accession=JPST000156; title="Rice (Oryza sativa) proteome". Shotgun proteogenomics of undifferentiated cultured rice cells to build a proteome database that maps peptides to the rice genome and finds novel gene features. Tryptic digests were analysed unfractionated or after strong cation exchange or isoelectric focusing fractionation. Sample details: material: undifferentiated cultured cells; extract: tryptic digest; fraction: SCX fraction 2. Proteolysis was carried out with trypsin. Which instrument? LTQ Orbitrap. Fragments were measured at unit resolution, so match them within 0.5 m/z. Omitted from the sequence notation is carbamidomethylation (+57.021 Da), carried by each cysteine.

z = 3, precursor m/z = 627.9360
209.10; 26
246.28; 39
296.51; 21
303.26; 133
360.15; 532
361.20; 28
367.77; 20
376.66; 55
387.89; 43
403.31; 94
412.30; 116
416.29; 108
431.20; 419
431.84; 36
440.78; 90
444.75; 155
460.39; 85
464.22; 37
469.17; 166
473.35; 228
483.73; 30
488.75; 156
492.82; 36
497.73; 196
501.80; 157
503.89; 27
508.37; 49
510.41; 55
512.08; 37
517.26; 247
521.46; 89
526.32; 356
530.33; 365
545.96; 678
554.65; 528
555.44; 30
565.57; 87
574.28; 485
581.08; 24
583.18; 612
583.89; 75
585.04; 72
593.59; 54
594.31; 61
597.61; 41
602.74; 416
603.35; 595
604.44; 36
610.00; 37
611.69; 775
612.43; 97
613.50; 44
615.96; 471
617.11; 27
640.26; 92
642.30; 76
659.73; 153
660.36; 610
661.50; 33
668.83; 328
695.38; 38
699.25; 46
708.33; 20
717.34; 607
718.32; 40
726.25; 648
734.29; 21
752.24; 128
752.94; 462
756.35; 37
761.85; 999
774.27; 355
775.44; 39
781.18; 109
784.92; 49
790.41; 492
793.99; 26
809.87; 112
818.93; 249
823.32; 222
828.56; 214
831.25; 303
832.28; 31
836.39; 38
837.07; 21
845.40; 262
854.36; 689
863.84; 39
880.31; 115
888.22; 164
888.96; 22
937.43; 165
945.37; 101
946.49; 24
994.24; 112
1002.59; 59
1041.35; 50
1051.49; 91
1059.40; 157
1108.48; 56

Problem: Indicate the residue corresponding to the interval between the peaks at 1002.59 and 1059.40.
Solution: They sit 56.81 apart, and that matches glycine (G) (residue mass 57.02).

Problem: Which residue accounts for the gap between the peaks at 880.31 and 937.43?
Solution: The step is 57.12; glycine (G) has residue mass 57.02 and matches it.

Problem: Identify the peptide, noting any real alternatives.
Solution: HASGGGGGGGGAGGGGGGGGGDAGGAR
ID confidence: confident, 99%
Alternatives: n/a

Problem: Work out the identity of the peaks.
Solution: 246.28 [y2], 303.26 [y3], 360.15 [y4], 431.20 [y5], 603.35 [y7], 660.36 [y8], 717.34 [y9], 774.27 [y10], 831.25 [y11], 416.29 [y11^2], 888.22 [y12], 444.75 [y12^2], 945.37 [y13], 473.35 [y13^2], 1002.59 [y14], 501.80 [y14^2], 1059.40 [y15], 530.33 [y15^2], 565.57 [y16^2], 594.31 [y17^2], 708.33 [y21^2], 793.99 [y24^2], 209.10 [b2], 581.08 [b8], 695.38 [b10], 752.24 [b11], 823.32 [b12], 412.30 [b12^2], 880.31 [b13], 440.78 [b13^2], 937.43 [b14], 469.17 [b14^2], 994.24 [b15], 497.73 [b15^2], 1051.49 [b16], 526.32 [b16^2], 1108.48 [b17], 554.65 [b17^2], 583.18 [b18^2], 611.69 [b19^2], 640.26 [b20^2], 668.83 [b21^2], 726.25 [b22^2], 761.85 [b23^2], 790.41 [b24^2], 818.93 [b25^2], 854.36 [b26^2], 734.29 [b11-H2O], 460.39 [b14-H2O^2], 488.75 [b15-H2O^2], 517.26 [b16-H2O^2], 659.73 [b21-H2O^2], 752.94 [b23-H2O^2], 809.87 [b25-H2O^2], 845.40 [b26-H2O^2], 545.96 [y6 or b17-H2O^2], 361.20 [y4 13C], 604.44 [y7 13C], 661.50 [y8 13C], 718.32 [y9 13C], 775.44 [y10 13C], 832.28 [y11 13C], 946.49 [y13 13C]

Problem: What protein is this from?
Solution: Os10g0470900 protein (Os10g0470900, A0A5S6RDD7), residues 100 to 126; it is shared, with other genes numbering 1.

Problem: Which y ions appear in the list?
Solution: y2, y3, y4, y5, y7, y8, y9, y10, y11, y12, y13, y14, y15, y16, y17, y21 and y24.

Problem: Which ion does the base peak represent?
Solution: m/z 761.85 is identified as b23^2, representing the first 23 residues (HASGGGGGGGGAGGGGGGGGGDA), charge 2+.